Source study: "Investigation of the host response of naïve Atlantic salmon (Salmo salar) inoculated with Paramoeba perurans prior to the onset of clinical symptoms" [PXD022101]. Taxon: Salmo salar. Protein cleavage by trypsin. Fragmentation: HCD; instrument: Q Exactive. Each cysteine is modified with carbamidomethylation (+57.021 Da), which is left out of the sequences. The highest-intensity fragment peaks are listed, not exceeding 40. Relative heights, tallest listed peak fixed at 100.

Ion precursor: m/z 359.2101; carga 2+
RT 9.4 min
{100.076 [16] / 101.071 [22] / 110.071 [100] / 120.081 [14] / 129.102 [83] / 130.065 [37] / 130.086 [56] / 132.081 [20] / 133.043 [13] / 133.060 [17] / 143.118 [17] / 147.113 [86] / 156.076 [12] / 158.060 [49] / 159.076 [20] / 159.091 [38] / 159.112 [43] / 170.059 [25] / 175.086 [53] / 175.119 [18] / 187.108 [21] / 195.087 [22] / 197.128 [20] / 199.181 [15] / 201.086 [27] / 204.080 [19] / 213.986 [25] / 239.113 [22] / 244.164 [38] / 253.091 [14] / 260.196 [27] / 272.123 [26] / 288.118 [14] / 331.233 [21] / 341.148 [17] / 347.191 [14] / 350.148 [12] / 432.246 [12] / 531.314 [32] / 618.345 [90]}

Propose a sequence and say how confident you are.
VSAEALK
Probability correct: 0.98

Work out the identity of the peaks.
- y1-H2O, 129.102
- y1-NH3, 130.086
- y1, 147.113
- a2, 159.112
- b2, 187.108
- y2, 260.196
- AEA internal, 272.123
- SAE internal, 288.118
- y3, 331.233
- y5, 531.314
- y6, 618.345

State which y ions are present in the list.
y1, y2, y3, y5 and y6.

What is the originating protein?
Alpha-2-macroglobulin (LOC106580937, A0ABM3DLD8), residues 899 to 905; the same sequence is also encoded elsewhere (other genes: 2).

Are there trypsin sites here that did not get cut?
The peptide contains none.